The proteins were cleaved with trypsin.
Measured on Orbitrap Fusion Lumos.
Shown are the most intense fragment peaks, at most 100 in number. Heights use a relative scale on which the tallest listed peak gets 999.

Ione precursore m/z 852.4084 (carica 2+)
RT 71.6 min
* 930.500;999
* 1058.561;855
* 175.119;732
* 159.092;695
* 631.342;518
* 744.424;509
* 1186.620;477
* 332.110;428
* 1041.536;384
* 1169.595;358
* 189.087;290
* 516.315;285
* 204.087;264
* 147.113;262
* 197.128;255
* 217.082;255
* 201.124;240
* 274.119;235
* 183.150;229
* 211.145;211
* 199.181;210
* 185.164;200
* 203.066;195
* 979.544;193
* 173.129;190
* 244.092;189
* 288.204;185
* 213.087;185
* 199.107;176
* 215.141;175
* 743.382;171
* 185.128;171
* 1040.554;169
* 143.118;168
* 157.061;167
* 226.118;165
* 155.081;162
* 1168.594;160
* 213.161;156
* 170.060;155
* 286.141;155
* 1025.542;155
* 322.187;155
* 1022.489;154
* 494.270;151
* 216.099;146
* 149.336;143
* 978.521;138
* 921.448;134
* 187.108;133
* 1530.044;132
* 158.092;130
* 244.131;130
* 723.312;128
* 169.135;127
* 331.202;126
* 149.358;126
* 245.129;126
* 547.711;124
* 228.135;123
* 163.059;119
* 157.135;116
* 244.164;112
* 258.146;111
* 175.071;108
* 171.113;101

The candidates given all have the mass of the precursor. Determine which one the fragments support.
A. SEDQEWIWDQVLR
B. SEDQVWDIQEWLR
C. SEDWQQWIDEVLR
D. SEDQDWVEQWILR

Select C (SEDWQQWIDEVLR).

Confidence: 0.99
Interpreted peaks: 175.119 is y1, 288.204 is y2, 516.315 is y4, 631.342 is y5, 744.424 is y6, 930.500 is y7, 1058.561 is y8, 1186.620 is y9, 217.082 is b2, 332.110 is b3, 158.092 is y1-NH3, 1040.554 is y8-H2O, 1041.536 is y8-NH3, 1169.595 is y9-NH3, 189.087 is a2, 185.164 is int. VL-CO, 213.161 is int. VL, 159.092 is imm W